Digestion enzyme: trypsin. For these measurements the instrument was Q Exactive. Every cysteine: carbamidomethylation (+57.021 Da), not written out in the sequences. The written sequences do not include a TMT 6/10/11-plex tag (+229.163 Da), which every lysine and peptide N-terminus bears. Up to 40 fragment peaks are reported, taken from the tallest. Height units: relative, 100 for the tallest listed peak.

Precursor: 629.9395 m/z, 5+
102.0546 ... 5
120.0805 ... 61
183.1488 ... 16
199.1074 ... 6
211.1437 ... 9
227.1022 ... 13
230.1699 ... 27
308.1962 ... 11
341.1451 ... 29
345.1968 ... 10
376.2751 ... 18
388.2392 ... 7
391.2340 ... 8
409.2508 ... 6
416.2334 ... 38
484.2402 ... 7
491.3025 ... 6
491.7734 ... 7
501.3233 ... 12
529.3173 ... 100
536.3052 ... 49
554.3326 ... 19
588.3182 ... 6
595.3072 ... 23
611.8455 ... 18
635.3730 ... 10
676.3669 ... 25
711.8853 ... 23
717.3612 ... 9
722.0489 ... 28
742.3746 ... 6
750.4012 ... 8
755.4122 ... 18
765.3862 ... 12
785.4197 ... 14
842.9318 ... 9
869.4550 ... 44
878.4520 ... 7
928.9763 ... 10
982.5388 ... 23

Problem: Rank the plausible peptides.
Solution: DAIPENLPPLTADFAEDKDVCK, probability 0.99

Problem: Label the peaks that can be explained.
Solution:
| m/z | ion |
|---|---|
| 529.3173 | b3+ |
| 120.0805 | Imm-F |
| 536.3052 | y2+ |
| 869.4550 | b6+ |
| 416.2334 | b2+ |
| 341.1451 | PEN internal |
| 722.0489 | y15+++ |
| 230.1699 | intact tag |
| 676.3669 | y7++ |
| 982.5388 | b7+ |
| 595.3072 | PPLTAD internal |
| 711.8853 | y8++ |
| 554.3326 | y5++ |
| 376.2751 | y1+ |
| 755.4122 | b5+ |
| 611.8455 | y6++ |
| 183.1488 | IP-CO internal |
| 785.4197 | y9++ |
| 227.1022 | PE internal |
| 501.3233 | a3+ |
| 308.1962 | LPP internal |
| 928.9763 | y12++ |
| 635.3730 | y3+ |
| 345.1968 | b1+ |
| 211.1437 | IP internal |
| 842.9318 | y10++ |
| 717.3612 | EDKD internal |
| 750.4012 | y4+ |
| 878.4520 | y11++ |
| 388.2392 | a2+ |
| 199.1074 | PE-CO internal |
| 588.3182 | DKD internal |
| 102.0546 | Imm-E |